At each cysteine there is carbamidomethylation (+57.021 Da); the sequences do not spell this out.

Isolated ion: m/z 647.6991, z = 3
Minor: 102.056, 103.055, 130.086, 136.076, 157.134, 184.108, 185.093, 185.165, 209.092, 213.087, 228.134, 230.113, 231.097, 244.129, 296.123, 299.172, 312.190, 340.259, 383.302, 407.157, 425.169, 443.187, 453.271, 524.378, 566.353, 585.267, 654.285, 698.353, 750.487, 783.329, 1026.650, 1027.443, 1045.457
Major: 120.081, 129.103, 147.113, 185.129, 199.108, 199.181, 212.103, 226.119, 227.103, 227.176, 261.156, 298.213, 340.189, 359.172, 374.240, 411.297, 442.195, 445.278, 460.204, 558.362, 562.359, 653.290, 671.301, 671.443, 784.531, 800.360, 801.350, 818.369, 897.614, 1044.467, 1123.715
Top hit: QTTEPNFPEILLIAINK (99%)
Modifications: none
Elemental formula: C89H145N21O27
Theoretical neutral mass: 1940.0619 Da
Matched intensity: 89%
From protein: Unconventional myosin-VIIa (MYO7A, Q13402)
Protein positions: 2119-2135
Order taken from the database: Q1-T2, T3-E4, P5-N6
What each peak is:
E immonium 102.056
F immonium 120.081
y1-H2O 129.103
y1-NH3 130.086
y1 147.113
int IA-CO 157.134
int IA 185.129
int EP-CO 199.108
int IL-CO 199.181
int EP-H2O 209.092
b2-H2O 212.103
b2-NH3 213.087
int EP 227.103
int IL 227.176
int IN 228.134
b2 230.113
int TE 231.097
y2-NH3 244.129
y2 261.156
int LIA 298.213
int AIN 299.172
int PEI 340.189
int ILL 340.259
int PNF 359.172
y3 374.240
int LLIA 411.297
b4-H2O 442.195
y4 445.278
int PEIL 453.271
b4 460.204
y5 558.362
y10^2 562.359
int PEILL 566.353
int PNFPE 585.267
b6-H2O 653.290
b6 671.301
y6 671.443
int PNFPEI 698.353
y7 784.531
b7-H2O 800.360
b7-NH3 801.350
b7 818.369
y8 897.614
y9 1026.650
b9-NH3 1027.443
b9 1044.467
y10 1123.715

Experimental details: Sample: Homo sapiens. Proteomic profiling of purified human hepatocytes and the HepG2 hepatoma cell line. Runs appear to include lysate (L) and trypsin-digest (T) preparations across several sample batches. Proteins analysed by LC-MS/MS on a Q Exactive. Sample conditions: method: Q Exactive, LC-MS/MS. Cleaved with trypsin. Fragmentation was done with HCD.